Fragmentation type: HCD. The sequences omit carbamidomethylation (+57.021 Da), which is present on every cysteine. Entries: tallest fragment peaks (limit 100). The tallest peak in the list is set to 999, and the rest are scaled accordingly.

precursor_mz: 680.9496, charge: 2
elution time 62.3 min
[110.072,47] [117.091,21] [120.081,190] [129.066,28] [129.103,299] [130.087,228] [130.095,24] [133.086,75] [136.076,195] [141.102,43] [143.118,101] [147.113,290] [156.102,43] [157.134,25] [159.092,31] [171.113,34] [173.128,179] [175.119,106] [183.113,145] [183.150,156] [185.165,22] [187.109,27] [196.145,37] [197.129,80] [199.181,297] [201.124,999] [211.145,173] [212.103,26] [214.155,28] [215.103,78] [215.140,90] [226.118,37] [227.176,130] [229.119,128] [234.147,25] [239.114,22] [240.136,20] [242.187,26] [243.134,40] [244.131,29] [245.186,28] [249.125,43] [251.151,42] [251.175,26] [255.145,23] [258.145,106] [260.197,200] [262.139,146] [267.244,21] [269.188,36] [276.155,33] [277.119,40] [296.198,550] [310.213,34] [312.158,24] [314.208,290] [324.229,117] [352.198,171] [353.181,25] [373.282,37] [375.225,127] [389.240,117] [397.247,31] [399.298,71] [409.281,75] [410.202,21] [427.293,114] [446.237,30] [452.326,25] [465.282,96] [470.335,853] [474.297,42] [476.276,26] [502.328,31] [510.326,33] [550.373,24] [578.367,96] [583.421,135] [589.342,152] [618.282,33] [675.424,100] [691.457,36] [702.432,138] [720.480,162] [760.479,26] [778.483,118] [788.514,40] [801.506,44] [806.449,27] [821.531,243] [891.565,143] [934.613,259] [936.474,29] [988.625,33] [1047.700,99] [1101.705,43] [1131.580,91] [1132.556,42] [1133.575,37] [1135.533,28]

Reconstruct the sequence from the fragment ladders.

Precursor record: m/z 680.9496 | charge 2+ | neutral mass 1359.885 Da.

With water plus a proton (19.018) as the starting point, the y ladder from the C-terminus reads:
y1 147.113: +128.095 = K
y2 260.197: +113.084 = L/I
y3 373.282: +113.085 = L/I
y4 470.335: +97.053 = P
y5 583.421: +113.086 = L/I
y6 720.480: +137.059 = H
y7 821.531: +101.051 = T
y8 934.613: +113.082 = L/I
y9 1047.700: +113.087 = L/I
End of the y ladder to MH+: 313.19 = a gap (residues unknown)

b series, N-terminal end first, starting from the mass of a proton (1.007):
b2 201.124: +200.117 = perhaps L/I + S, or T + V (order unknown)
b3 314.208: +113.084 = L/I
b4 427.293: +113.085 = L/I
b(n) 778.483: +351.190 = a gap (residues unknown)
b(n) 891.565: +113.082 = L/I
b(n) 988.625: +97.060 = P
b(n) 1101.705: +113.080 = L/I
Spacing between the final b ion and MH+ minus water: 241.18 = perhaps K + L/I (order unknown)

From these steps alone: {200.117}LLLTHLPLLK. Read L as L or I.

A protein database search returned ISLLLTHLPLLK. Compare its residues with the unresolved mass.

Gap 200.117 -> IS (200.116)
Its calculated mass is 1359.885 Da, and the precursor gives 1359.885.

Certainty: 99%
Peak annotations: 110.072: immonium H | 129.103: y1-H2O | 130.087: y1-NH3 | 147.113: y1 | 173.128: a2 | 183.113: b2-H2O | 183.150: int. LP-CO | 197.129: int. LT-H2O | 199.181: int. LL-CO | 201.124: b2 | 211.145: int. LP | 215.140: int. LT | 227.176: int. LL | 239.114: int. TH | 242.187: y2-H2O | 251.151: int. HL | 260.197: y2 | 296.198: b3-H2O | 314.208: b3 | 324.229: int. LPL | 352.198: int. LTH | 373.282: y3 | 399.298: a4 | 409.281: b4-H2O | 427.293: b4 | 452.326: y4-H2O | 465.282: int. LLTH | 470.335: y4 | 583.421: y5 | 720.480: y6 | 760.479: b7-H2O | 778.483: b7 | 821.531: y7 | 891.565: b8 | 934.613: y8 | 988.625: b9 | 1047.700: y9 | 1101.705: b10